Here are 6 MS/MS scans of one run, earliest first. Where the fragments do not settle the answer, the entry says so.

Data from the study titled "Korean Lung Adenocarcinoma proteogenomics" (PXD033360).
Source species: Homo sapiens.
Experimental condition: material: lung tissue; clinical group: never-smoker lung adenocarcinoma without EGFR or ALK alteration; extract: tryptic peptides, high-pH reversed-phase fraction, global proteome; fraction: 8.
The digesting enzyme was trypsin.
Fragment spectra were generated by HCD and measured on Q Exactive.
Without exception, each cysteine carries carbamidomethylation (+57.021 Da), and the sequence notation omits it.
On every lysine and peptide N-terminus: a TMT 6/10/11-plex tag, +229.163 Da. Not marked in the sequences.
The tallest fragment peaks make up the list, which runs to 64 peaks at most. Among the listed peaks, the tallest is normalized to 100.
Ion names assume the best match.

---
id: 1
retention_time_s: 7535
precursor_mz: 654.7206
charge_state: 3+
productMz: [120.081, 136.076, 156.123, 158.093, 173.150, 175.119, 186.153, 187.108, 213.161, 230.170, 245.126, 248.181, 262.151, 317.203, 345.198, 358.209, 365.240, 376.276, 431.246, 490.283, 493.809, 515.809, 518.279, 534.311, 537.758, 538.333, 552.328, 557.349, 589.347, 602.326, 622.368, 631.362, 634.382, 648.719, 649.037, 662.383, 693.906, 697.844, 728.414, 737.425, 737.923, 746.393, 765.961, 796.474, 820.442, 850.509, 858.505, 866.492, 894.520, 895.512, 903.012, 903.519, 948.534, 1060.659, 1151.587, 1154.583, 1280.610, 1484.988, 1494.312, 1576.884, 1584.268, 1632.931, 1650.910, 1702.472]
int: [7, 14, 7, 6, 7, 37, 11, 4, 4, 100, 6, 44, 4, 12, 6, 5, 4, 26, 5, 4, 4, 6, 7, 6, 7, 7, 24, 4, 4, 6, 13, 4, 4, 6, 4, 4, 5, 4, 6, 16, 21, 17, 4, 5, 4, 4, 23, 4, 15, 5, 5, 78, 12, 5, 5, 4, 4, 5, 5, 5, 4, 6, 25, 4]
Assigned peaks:
- 175.119: y1+ +R
- 262.151: y2+ +S
- 662.383: y6+
- 858.505: y8+ +PV
- 765.961: y12++
- 317.203: b1+ +S
- 431.246: b2+ +N
- 518.279: b3+ +S
- 746.393: b5+ +VE
- 552.328: b6++ +K
- 693.906: b9++ +PVS
- 737.425: b10++ +S
- 850.509: b12++ +IL
- 158.093: y1-NH3+
- 245.126: y2-NH3+
- 358.209: y3-NH3+
- 557.349: y5-H2O+
- 728.414: b10-H2O++
- 490.283: a3+
- 648.719: precursor-NH3+++
- 230.170: tag ion
- 737.923: b10++ 13C
Top candidate: SNSVEKPVSSILSR isolated at M+1
Estimated confidence: very high
Alternative assignments: none
Chemical formula: C79[13C]8H151N21[15N]2O27; Intensity explained: 44%

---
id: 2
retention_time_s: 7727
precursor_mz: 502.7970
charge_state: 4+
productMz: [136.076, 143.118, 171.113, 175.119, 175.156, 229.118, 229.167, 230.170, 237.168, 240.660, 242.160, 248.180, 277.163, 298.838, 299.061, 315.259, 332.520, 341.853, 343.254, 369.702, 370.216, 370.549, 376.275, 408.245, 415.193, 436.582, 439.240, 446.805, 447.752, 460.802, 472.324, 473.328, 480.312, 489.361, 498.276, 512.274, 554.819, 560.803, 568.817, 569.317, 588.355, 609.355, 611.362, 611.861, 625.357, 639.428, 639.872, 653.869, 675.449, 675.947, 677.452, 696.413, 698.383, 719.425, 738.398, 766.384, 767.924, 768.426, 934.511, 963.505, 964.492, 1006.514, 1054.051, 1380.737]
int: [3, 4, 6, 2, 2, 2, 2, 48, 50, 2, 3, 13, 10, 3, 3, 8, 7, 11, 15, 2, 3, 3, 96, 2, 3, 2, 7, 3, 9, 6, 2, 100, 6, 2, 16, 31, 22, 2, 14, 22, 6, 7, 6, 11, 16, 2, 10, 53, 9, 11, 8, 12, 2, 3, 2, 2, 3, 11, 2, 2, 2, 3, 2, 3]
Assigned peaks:
- 376.275: y1+ +K
- 473.328: y2+ +P
- 237.168: y2++
- 588.355: y3+ +D
- 343.254: b1+ +I
- 480.312: b2+ +H
- 240.660: b2++
- 609.355: b3+ +E
- 738.398: b4+ +E
- 369.702: b4++
- 447.752: b5++ +R
- 298.838: b5+++
- 512.274: b6++ +E
- 341.853: b6+++
- 568.817: b7++ +I
- 625.357: b8++ +L
- 653.869: b9++ +G
- 767.924: b11++ +LD
- 439.240: b5-NH3++
- 1006.514: b6-NH3+
- 315.259: a1+
- 143.118: internal LG-CO
- 171.113: internal LG
- 229.118: internal LD
- 415.193: internal EER
- 230.170: tag ion
- 569.317: b7++ 13C
- 768.426: b11++ 13C
Top candidate: IHEEREILGLDPK isolated at M+1
Estimated confidence: very high
Alternative assignments: none
Chemical formula: C84[13C]8H153N21[15N]2O26; Intensity explained: 73%

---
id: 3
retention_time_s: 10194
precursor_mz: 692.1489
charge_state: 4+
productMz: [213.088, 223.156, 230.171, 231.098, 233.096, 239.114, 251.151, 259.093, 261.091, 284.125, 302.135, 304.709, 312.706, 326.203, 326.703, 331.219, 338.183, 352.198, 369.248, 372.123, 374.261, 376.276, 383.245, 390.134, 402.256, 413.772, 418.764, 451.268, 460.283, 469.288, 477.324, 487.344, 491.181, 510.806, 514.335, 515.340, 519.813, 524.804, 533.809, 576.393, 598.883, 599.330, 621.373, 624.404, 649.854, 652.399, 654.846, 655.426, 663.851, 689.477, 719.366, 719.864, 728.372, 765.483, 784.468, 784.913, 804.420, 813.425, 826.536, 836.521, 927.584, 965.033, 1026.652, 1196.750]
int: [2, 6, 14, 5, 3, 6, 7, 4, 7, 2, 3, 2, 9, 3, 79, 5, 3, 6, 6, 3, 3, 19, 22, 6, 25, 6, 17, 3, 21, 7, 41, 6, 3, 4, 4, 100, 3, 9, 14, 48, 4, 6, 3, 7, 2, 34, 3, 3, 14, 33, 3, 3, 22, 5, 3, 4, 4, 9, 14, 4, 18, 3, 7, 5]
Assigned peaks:
- 376.276: y1+ +K
- 477.324: y2+ +T
- 576.393: y3+ +V
- 689.477: y4+ +L
- 826.536: y5+ +H
- 413.772: y5++
- 927.584: y6+ +T
- 1026.652: y7+ +V
- 1196.750: y9+ +GL
- 598.883: y9++
- 655.426: y10++ +L
- 784.468: y12++ +EE
- 965.033: y15++ +TEM
- 331.219: b1+ +T
- 402.256: b2+ +A
- 515.340: b3+ +L
- 652.399: b4+ +H
- 326.703: b4++
- 765.483: b5+ +L
- 383.245: b5++
- 836.521: b6+ +A
- 418.764: b6++
- 469.288: b7++ +T
- 533.809: b8++ +E
- 599.330: b9++ +M
- 663.851: b10++ +E
- 728.372: b11++ +E
- 784.913: b12++ +L
- 813.425: b13++ +G
- 460.283: b7-H2O++
- 524.804: b8-H2O++
- 654.846: b10-H2O++
- 719.366: b11-H2O++
- 804.420: b13-H2O++
- 374.261: a2+
- 487.344: a3+
- 624.404: a4+
- 213.088: internal TE-H2O
- 223.156: internal LH-CO
- 231.098: internal TE
- 233.096: internal EM-CO
- 239.114: internal TH
- 251.151: internal LH
- 259.093: internal EE
- 261.091: internal EM
- 284.125: internal ATE-H2O
- 302.135: internal ATE
- 338.183: internal VTH
- 352.198: internal THL
- 372.123: internal EME-H2O
- 390.134: internal EME
- 451.268: internal LVTH
- 491.181: internal TEME
- 230.171: tag ion
- 719.864: b11-H2O++ 13C
Top candidate: TALHLATEMEELGLVTHLVTK isolated at M+1
Estimated confidence: very high
Alternative assignments: none
Chemical formula: C118[13C]8H212N28[15N]2O36S; Intensity explained: 95%

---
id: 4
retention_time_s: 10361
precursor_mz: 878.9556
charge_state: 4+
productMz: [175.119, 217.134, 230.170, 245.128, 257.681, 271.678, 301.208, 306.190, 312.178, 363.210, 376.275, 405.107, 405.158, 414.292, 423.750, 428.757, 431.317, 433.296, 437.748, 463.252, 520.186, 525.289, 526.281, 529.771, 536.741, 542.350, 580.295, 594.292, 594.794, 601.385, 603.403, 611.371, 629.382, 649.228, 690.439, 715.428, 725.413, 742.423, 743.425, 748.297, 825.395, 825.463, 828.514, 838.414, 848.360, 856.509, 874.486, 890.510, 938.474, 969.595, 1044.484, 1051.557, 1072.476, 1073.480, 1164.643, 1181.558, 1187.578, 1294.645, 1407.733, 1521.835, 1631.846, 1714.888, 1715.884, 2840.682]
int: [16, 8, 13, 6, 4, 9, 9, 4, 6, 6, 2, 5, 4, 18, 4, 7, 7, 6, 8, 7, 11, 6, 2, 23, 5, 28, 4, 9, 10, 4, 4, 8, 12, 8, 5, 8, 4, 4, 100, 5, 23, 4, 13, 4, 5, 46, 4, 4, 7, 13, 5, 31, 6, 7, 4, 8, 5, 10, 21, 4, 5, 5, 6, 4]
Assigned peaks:
- 175.119: y1+ +R
- 312.178: y2+ +H
- 525.289: y4+ +NV
- 825.395: y7+ +GNE
- 938.474: y8+ +L
- 1181.558: y10+ +EN
- 1294.645: y11+ +L
- 1407.733: y12+ +L
- 301.208: b1+ +A
- 414.292: b2+ +L
- 542.350: b3+ +Q
- 629.382: b4+ +S
- 743.425: b5+ +N
- 856.509: b6+ +I
- 969.595: b7+ +I
- 1631.846: y14-NH3+
- 611.371: b4-H2O+
- 725.413: b5-H2O+
- 601.385: a4+
- 715.428: a5+
- 828.514: a6+
- 217.134: internal PF-CO
- 245.128: internal PF
- 405.107: internal CDE
- 405.158: internal PFC
- 520.186: internal PFCD
- 649.228: internal PFCDE
- 748.297: internal PFCDEV
- 230.170: tag ion
Top candidate: ALQSNIIPFCDEVM[+15.9949]QLLLENLGNENVHR isolated at M+1
Estimated confidence: moderate
Alternative assignments: ALQSNIIP[+15.9949]FCDEVMQLLLENLGNENVHR isolated at M+1 [very low]
Too few site-determining ions to place the modification firmly.

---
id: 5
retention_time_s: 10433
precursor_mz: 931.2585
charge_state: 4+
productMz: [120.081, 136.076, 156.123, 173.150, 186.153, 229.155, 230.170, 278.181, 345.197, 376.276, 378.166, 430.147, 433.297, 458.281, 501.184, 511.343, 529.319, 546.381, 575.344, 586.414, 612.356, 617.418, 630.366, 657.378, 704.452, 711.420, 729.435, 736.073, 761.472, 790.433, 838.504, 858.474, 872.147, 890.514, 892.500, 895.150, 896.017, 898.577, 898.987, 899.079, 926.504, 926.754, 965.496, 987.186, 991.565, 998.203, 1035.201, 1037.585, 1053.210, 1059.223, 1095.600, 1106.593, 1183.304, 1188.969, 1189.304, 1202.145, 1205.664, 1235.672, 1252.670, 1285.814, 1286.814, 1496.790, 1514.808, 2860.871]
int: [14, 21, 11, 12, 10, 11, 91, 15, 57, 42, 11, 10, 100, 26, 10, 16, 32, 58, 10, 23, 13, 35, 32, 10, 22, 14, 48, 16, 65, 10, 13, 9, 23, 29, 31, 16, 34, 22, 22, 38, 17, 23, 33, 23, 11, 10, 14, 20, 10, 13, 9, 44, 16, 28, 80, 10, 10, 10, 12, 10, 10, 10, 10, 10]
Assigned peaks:
- 376.276: y1+ +K
- 433.297: y2+ +G
- 546.381: y3+ +L
- 617.418: y4+ +A
- 704.452: y5+ +S
- 761.472: y6+ +G
- 890.514: y7+ +E
- 1037.585: y8+ +F
- 1252.670: y10+ +SQ
- 1514.808: y12+ +YV
- 965.496: y16++
- 872.147: y20+++
- 345.197: b1+ +D
- 458.281: b2+ +L
- 529.319: b3+ +A
- 630.366: b4+ +T
- 729.435: b5+ +V
- 892.500: b6+ +Y
- 991.565: b7+ +V
- 1106.593: b8+ +D
- 1205.664: b9+ +V
- 838.504: b11++ +LK
- 896.017: b12++ +D
- 736.073: b16+++
- 790.433: b17+++ +Y
- 895.150: b20+++ +VSQ
- 987.186: b22+++ +FE
- 1035.201: b24+++ +GS
- 1496.790: y12-H2O+
- 612.356: b4-H2O+
- 711.420: b5-H2O+
- 926.504: precursor-NH3++++
- 378.166: internal YVD
- 120.081: immonium F
- 136.076: immonium Y
- 230.170: tag ion
- 926.754: precursor-NH3++++ 13C
Top candidate: DLATVYVDVLKDSGRDYVSQFEGSALGK isolated at M+2
Estimated confidence: very high
Alternative assignments: none
Chemical formula: C158[13C]12H270N37[15N]3O52; Intensity explained: 71%

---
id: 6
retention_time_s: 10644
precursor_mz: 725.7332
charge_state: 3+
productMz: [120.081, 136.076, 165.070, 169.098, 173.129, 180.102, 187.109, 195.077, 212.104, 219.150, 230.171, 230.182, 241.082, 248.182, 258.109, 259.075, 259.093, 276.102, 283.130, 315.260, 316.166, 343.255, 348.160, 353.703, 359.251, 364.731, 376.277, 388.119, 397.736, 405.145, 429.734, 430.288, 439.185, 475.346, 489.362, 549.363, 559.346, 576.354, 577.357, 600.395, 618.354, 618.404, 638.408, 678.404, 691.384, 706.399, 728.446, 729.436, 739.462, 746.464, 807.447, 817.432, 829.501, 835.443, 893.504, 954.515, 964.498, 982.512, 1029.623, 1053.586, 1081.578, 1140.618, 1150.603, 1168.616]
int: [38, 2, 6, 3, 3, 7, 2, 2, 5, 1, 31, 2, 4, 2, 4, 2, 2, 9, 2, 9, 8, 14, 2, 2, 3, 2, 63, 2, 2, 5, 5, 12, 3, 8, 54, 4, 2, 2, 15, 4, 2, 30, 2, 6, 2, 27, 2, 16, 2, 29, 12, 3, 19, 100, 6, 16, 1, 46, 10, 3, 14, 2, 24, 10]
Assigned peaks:
- 376.277: y1+ +K
- 489.362: y2+ +L
- 618.404: y3+ +E
- 746.464: y4+ +Q
- 893.504: y5+ +M[+15.9949]
- 343.255: b1+ +I
- 430.288: b2+ +S
- 577.357: b3+ +F
- 706.399: b4+ +E
- 835.443: b5+ +E
- 982.512: b6+ +F
- 1081.578: b7+ +V
- 1168.616: b8+ +S
- 359.251: y1-NH3+
- 600.395: y3-H2O+
- 728.446: y4-H2O+
- 729.436: y4-NH3+
- 364.731: y4-H2O++
- 829.501: y5-CH4SO+
- 1029.623: y7-CH4SO+
- 559.346: b3-H2O+
- 817.432: b5-H2O+
- 964.498: b6-H2O+
- 1150.603: b8-H2O+
- 315.260: a1+
- 549.363: a3+
- 678.404: a4+
- 807.447: a5+
- 954.515: a6+
- 1053.586: a7+
- 1140.618: a8+
- 169.098: internal VS-H2O
- 187.109: internal VS
- 241.082: internal EE-H2O
- 258.109: internal QE
- 259.093: internal EE
- 276.102: internal M[+15.9949]Q
- 348.160: internal SLM[+15.9949]
- 405.145: internal M[+15.9949]QE
- 120.081: immonium F
- 230.171: tag ion
Top candidate: ISFEEFVSLM[+15.9949]QELK isolated at M+1
Estimated confidence: very high
Alternative assignments: none
Chemical formula: C94[13C]8H162N18[15N]2O29S; Intensity explained: 90%